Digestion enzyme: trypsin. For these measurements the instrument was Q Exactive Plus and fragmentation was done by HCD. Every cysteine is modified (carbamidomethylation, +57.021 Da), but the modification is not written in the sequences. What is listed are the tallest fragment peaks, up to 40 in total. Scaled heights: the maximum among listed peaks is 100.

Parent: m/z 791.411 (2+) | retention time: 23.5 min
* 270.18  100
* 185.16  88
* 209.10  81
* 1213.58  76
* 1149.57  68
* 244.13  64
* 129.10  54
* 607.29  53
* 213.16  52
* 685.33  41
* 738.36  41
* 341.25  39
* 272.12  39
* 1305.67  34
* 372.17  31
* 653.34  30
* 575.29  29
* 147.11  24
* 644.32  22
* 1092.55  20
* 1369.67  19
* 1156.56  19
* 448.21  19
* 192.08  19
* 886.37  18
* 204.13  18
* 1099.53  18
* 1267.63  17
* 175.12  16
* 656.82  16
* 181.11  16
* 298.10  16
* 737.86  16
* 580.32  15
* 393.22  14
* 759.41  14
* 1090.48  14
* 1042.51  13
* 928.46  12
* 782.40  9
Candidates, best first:
  VIGVGGGGGNAVNHM[Oxidation]VK (confident)
Mods: oxidation on M15
Theoretical neutral mass: 1580.8093 Da
Share of listed intensity explained: 64%
Bonds covered: 10 of 16
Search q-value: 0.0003
Observed mass: 1580.807 Da
Ion assignments:
y(1)-H2O+ 129.10
y(1)+ 147.11
a(2)+ 185.16
b(2)+ 213.16
b(3)+ 270.18
y(3)+ 393.22
y(13)-CH4SO++ 575.29
y(5)-CH4SO+ 580.32
y(13)++ 607.29
y(5)+ 644.32
y(15)-CH4SO++ 653.34
y(14)++ 656.82
y(15)++ 685.33
prec-CH4SO++ 759.41
prec-H2O++ 782.40
y(8)+ 928.46
y(10)+ 1042.51
y(12)-CH4SO+ 1092.55
y(11)+ 1099.53
y(13)-CH4SO+ 1149.57
y(12)+ 1156.56
y(13)+ 1213.58
y(15)-CH4SO+ 1305.67
y(15)+ 1369.67